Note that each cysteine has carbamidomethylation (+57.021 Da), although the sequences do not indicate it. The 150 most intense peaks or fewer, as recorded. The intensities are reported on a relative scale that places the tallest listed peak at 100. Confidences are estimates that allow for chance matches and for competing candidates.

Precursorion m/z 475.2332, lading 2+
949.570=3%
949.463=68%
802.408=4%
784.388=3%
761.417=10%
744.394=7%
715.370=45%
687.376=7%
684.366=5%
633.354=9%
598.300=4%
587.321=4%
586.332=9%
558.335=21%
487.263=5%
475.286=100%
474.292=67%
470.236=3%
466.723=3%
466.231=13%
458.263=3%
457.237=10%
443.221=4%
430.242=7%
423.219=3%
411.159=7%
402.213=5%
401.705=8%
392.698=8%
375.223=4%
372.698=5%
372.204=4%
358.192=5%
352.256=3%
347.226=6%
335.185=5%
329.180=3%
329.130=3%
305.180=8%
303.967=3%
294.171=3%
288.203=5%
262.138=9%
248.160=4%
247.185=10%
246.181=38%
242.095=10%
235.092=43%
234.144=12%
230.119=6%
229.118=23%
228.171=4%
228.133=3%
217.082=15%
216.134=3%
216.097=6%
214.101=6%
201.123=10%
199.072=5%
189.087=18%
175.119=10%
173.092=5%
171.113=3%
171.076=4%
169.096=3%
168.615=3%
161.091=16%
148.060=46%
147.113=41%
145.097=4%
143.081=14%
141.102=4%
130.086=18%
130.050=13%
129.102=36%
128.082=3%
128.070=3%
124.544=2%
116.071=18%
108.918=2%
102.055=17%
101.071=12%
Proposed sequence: KRDSVESE
Confidence: 0.90
Modified residues: none
Formula: C37H64N12O17
Monoisotopic mass: 948.4512 Da
Error: +0.6 ppm
Matched intensity: 33%
Bonds covered: 4 of 7
Protein match: Cytochrome c oxidase subunit 8A (cox8a, E9QFA6)
Residues: 69-76
Neutral mass: 948.452 Da
Order taken from the database: K1-S4
Assignments:
mz,ion
102.055,Imm-E
130.050,y1-H2O
148.060,y1
217.082,y2-H2O
235.092,y2
358.192,b6++
392.698,b7-H2O++
401.705,b7++
466.231,precursor-H2O++
466.723,precursor-NH3++
470.236,b4-NH3
487.263,b4
558.335,a5
586.332,b5
687.376,a6
715.370,b6
784.388,b7-H2O
802.408,b7
949.463,precursor

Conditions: The sample was prepared from Danio rerio. Sample details: material: larval heads. Proteolysis was carried out with trypsin. The measurements were made on Q Exactive. The software merged each recognised isotope cluster into one peak at charge 1.